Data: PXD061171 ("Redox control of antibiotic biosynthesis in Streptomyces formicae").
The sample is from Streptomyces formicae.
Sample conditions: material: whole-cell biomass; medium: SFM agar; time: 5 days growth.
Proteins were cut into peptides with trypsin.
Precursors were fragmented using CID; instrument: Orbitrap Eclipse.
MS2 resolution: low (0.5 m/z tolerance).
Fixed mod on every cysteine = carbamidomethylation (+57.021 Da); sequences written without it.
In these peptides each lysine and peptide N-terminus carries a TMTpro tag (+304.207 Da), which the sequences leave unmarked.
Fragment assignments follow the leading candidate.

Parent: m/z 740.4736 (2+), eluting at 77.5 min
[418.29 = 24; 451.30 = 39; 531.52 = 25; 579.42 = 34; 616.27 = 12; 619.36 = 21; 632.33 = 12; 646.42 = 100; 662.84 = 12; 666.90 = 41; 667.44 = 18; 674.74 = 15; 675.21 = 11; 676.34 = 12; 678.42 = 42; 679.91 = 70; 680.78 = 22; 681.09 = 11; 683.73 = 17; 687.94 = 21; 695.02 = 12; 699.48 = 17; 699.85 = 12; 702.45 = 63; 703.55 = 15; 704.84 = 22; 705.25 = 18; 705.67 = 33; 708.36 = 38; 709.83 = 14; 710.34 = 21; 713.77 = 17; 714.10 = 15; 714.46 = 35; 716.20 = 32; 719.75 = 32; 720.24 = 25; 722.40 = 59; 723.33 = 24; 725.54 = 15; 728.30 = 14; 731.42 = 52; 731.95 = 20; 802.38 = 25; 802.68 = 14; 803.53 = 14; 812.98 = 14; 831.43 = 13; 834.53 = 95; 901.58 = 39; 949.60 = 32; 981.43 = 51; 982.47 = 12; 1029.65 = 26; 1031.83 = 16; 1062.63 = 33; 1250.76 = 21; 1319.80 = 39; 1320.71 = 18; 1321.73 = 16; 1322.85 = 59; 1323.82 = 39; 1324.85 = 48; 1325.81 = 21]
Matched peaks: 451.30 -> y1+; 579.42 -> y2+; 678.42 -> y3+; 834.53 -> y5+; 949.60 -> y6+; 1062.63 -> y7+; 418.29 -> b1+; 531.52 -> b2+; 646.42 -> b3+; 802.38 -> b5+; 901.58 -> b6+; 1029.65 -> b7+; 731.42 -> precursor-H2O++
Candidates:
  LLDGVVQK | high
Formula: C55[13C]14H120N12[15N]4O18 | Monoisotopic mass: 1478.9318 Da | Precursor error: +0.6 ppm | Matched intensity: 31% | Bond coverage: 6 of 7 | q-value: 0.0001 | Taxon: Streptomyces formicae | Stretches of unproven order: G4-V5